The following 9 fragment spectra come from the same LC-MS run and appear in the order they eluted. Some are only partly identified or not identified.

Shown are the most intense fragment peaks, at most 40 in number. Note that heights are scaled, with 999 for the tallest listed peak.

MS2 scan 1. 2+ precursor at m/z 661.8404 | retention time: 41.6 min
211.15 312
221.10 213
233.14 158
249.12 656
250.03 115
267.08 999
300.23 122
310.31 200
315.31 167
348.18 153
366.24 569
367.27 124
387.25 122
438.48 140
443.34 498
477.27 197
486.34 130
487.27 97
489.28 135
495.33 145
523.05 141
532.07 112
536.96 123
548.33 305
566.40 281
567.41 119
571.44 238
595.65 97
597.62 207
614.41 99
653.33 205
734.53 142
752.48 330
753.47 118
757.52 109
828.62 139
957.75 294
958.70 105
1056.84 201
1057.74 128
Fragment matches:
- 233.14: y2 +VD
- 443.34: y4 +PI
- 571.44: y5 +K
- 757.52: y6 +W
- 828.62: y7 +A
- 957.75: y8 +E
- 597.62: y10++ +HV
- 267.08: b2 +EH
- 366.24: b3 +V
- 495.33: b4 +E
- 566.40: b5 +A
- 752.48: b6 +W
- 595.65: b10++
- 249.12: b2-H2O
- 348.18: b3-H2O
- 477.27: b4-H2O
- 548.33: b5-H2O
- 367.27: b3 M+1
- 567.41: b5 M+1
- 753.47: b6 M+1
- 958.70: y8 M+1
Candidate sequences:
1. EHVEAWKPIVD | almost certain
Share of listed intensity explained: 67%; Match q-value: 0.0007; Stretches of unproven order: P8-I9

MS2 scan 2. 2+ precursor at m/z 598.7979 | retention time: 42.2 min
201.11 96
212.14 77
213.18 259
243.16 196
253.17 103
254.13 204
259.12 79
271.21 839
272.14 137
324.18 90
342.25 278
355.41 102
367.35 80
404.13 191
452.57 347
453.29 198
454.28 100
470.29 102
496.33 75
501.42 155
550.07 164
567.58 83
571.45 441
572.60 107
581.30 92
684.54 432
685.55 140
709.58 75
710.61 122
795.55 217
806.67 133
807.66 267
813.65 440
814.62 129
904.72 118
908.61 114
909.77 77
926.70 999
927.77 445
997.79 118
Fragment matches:
- 213.18: y2 +GH
- 342.25: y3 +E
- 470.29: y4 +Q
- 571.45: y5 +T
- 684.54: y6 +L
- 813.65: y7 +E
- 926.70: y8 +L
- 271.21: b3 +NGV
- 453.29: y4-NH3
- 795.55: y7-H2O
- 908.61: y8-H2O
- 253.17: b3-H2O
- 254.13: b3-NH3
- 367.35: b4-NH3
- 496.33: b5-NH3
- 709.58: b7-H2O
- 710.61: b7-NH3
- 243.16: a3
- 572.60: y5 M+1
- 685.55: y6 M+1
- 814.62: y7 M+1
- 909.77: y8-H2O M+1
- 927.77: y8 M+1
Candidate sequences:
1. NGVLELTQEGH | almost certain
Share of listed intensity explained: 72%; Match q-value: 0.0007; Stretches of unproven order: N1-V3, G10-H11

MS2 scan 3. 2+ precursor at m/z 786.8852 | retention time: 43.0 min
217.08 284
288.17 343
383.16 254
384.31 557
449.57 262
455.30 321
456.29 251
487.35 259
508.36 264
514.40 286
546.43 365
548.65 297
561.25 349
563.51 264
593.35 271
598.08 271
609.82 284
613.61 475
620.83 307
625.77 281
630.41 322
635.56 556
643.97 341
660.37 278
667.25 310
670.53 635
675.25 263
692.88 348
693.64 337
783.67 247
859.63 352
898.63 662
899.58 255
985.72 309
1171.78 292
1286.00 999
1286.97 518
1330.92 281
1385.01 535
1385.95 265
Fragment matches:
- 288.17: y3 +VVA
- 675.25: y7
- 384.31: b3 +VFH
- 455.30: b4 +A
- 613.61: b6 +GT
- 670.53: b7 +G
- 783.67: b8 +L
- 898.63: b9 +D
- 985.72: b10 +S
- 1171.78: b12 +EG
- 1286.00: b13 +N
- 1385.01: b14 +V
- 899.58: b9 M+1
- 1286.97: b13 M+1
- 1385.95: b14 M+1
Candidate sequences:
1. VFHAGTGLDSEGNVVA | almost certain
Share of listed intensity explained: 47%; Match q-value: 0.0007; Stretches of unproven order: V1-H3, G5-T6, E11-G12, V15-A16

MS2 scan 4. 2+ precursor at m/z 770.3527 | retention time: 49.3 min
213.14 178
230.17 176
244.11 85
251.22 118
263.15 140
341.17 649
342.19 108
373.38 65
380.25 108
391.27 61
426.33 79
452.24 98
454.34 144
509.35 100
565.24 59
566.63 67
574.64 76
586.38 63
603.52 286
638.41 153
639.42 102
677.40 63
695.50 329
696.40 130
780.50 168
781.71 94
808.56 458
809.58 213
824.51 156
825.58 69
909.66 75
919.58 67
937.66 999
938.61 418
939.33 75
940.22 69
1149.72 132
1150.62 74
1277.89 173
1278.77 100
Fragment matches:
- 263.15: y2 +LM
- 391.27: y3 +Q
- 603.52: y5 +PD
- 251.22: b2 +IH
- 380.25: b3 +E
- 509.35: b4 +E
- 638.41: b5 +E
- 695.50: b6 +G
- 808.56: b7 +I
- 937.66: b8 +E
- 1149.72: b10 +PD
- 1277.89: b11 +Q
- 373.38: y3-H2O
- 586.38: y5-NH3
- 677.40: b6-H2O
- 919.58: b8-H2O
- 780.50: a7
- 909.66: a8
- 696.40: b6 M+1
- 809.58: b7 M+1
- 938.61: b8 M+1
- 1150.62: b10 M+1
- 1278.77: b11 M+1
Candidate sequences:
1. IHEEEGIEPDQLM | almost certain
Share of listed intensity explained: 66%; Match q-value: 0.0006; Stretches of unproven order: I1-H2, P9-D10, L12-M13

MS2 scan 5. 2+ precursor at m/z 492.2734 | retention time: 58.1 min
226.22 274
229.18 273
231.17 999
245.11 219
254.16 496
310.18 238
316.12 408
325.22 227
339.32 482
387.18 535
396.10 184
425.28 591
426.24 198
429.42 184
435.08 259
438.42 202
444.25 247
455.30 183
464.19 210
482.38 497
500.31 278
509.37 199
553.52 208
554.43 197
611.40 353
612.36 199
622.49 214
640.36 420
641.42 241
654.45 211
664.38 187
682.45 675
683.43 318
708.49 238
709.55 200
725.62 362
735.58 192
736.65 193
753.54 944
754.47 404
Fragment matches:
- 231.17: y2 +LV
- 254.16: b3 +GPV
- 482.38: b5 +ID
- 611.40: b6 +E
- 682.45: b7 +A
- 753.54: b8 +A
- 664.38: b7-H2O
- 735.58: b8-H2O
- 226.22: a3
- 683.43: b7 M+1
- 754.47: b8 M+1
Candidate sequences:
1. GPVIDEAALV | almost certain
Share of listed intensity explained: 41%; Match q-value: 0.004; Stretches of unproven order: G1-V3, I4-D5, L9-V10

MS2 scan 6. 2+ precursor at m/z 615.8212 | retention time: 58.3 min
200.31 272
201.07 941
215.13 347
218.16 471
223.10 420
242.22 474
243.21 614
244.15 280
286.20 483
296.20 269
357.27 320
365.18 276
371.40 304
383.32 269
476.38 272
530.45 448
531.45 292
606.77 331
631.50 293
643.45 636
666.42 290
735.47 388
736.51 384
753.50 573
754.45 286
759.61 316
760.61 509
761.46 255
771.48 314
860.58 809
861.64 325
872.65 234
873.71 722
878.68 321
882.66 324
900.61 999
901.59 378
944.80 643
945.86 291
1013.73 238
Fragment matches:
- 218.16: y2 +QA
- 860.58: y8
- 243.21: b2 +IE
- 371.40: b3 +Q
- 753.50: b7
- 900.61: b8 +F
- 1013.73: b9 +L
- 200.31: y2-H2O
- 735.47: b7-H2O
- 215.13: a2
- 872.65: a8
- 666.42: y6 or b6
- 606.77: parent-H2O++
- 754.45: b7 M+1
- 861.64: y8 M+1
- 901.59: b8 M+1
Candidate sequences:
1. IEQPPTSFLQA | almost certain
Share of listed intensity explained: 41%; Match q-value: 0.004; Stretches of unproven order: I1-E2, P4-S7, Q10-A11

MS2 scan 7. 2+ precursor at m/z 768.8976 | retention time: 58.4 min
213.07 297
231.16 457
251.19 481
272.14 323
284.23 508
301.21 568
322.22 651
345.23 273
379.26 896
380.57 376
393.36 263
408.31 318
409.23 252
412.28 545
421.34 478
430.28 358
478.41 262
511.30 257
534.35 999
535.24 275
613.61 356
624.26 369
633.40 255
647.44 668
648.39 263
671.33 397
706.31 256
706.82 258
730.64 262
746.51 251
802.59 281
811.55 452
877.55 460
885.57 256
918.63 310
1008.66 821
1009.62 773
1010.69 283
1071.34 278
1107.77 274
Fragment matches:
- 1008.66: y9
- 1107.77: y10 +V
- 231.16: b2 +ET
- 430.28: b4 +AQ
- 345.23: y3-NH3
- 213.07: b2-H2O
- 284.23: b3-H2O
- 412.28: b4-H2O
- 511.30: b5-H2O
Candidate sequences:
1. ETAQVPDAHIITEL | about even

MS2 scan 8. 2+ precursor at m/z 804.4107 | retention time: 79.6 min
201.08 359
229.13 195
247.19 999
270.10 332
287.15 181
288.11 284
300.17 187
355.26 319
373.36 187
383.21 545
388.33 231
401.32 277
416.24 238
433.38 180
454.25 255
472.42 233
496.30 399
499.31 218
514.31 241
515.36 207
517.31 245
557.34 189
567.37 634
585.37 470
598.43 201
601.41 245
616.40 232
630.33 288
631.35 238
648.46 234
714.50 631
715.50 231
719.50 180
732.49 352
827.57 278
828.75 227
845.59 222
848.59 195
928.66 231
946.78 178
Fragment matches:
- 247.19: y2 +VE
- 288.11: b3 +EGT
- 401.32: b4 +I
- 514.31: b5 +L
- 585.37: b6 +A
- 732.49: b7 +F
- 845.59: b8 +L
- 229.13: y2-H2O
- 270.10: b3-H2O
- 383.21: b4-H2O
- 496.30: b5-H2O
- 567.37: b6-H2O
- 714.50: b7-H2O
- 827.57: b8-H2O
- 928.66: b9-H2O
- 557.34: a6 or y5-H2O
- 715.50: b7-H2O M+1
Candidate sequences:
1. EGTILAFLTSQAEVE | almost certain
Share of listed intensity explained: 55%; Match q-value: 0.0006; Stretches of unproven order: E1-T3, T9-E13, V14-E15

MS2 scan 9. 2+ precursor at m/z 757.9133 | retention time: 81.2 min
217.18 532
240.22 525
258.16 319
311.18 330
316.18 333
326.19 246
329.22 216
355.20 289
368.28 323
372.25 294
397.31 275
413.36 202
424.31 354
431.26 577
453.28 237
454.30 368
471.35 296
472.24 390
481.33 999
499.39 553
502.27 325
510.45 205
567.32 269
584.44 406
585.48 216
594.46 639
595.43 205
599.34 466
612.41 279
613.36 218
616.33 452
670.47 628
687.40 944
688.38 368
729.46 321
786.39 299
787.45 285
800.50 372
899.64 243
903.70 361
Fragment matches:
- 217.18: y2 +VV
- 903.70: y9
- 258.16: b3 +GSL
- 329.22: b4 +A
- 499.39: b6 +GL
- 612.41: b7 +L
- 240.22: b3-H2O
- 311.18: b4-H2O
- 368.28: b5-H2O
- 481.33: b6-H2O
- 594.46: b7-H2O
- 471.35: a6
- 899.64: a10
- 595.43: b7-H2O M+1
Candidate sequences:
1. GSLAGLLPFADANAVV | less likely

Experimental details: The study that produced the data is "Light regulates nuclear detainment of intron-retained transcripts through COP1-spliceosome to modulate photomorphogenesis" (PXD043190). The sample was sourced from Arabidopsis thaliana. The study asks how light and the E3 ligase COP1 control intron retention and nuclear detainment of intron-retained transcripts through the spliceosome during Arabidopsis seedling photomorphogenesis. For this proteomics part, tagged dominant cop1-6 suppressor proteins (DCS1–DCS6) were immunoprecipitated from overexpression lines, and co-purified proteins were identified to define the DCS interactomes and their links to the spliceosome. The sample: genotype: DCS4 overexpression (Flag tag); treatment: immunoprecipitation bait DCS4 (Flag tag). The enzyme used for digestion was trypsin. How were the spectra acquired? On Orbitrap Fusion, using HCD. Fragment m/z values are accurate only to about 0.5.